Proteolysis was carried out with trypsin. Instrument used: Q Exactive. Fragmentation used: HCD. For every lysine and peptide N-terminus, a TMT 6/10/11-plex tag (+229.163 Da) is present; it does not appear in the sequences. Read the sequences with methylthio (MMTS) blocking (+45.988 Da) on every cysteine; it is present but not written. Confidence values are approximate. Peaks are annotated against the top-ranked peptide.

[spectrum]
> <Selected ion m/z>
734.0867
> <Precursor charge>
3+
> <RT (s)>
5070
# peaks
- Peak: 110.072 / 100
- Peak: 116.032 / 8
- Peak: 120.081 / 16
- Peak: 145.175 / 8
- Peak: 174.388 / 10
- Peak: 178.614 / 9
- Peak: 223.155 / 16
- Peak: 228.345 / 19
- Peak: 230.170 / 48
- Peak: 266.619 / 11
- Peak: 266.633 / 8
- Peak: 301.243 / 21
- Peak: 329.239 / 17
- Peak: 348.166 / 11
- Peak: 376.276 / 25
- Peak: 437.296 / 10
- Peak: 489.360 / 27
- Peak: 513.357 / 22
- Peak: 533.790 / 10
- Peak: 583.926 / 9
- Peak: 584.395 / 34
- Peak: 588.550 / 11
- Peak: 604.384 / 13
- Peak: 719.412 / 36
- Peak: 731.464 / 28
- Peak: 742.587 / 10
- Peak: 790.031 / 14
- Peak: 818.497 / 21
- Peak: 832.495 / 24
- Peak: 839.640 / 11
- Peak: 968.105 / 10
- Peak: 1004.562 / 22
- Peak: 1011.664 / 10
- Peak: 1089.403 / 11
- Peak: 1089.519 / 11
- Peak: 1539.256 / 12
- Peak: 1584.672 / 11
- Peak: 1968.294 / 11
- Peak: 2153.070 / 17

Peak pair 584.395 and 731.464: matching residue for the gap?
It works out to 147.069, which fits phenylalanine (F) (residue mass 147.068).

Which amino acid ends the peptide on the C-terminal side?
Residue: lysine (K).

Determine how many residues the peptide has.
Peptide length = 16 residues.

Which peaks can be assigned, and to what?
  376.276 y1 +K
  489.360 y2 +L
  604.384 y3 +N[Deamidated]
  719.412 y4 +D
  832.495 y5 +L
  329.239 b1 +V
  513.357 b3 +LA
  584.395 b4 +A
  731.464 b5 +F
  818.497 b6 +S
  1004.562 b8 +EG
  533.790 y7-NH3++
  301.243 a1
  110.072 immonium H
  120.081 immonium F
  230.170 cleaved tag

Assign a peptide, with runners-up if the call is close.
VLAAFSEGLNHLDN[Deamidated]LK
Certainty: 99%

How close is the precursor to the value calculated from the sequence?
Against the calculated m/z of 734.0841, the error is +3.5 ppm.

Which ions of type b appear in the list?
b1, b3, b4, b5, b6 and b8.

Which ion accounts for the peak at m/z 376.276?
m/z 376.276 is due to y1, that is, the last residue (K), charge 1+.

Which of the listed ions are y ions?
y1, y2, y3, y4 and y5.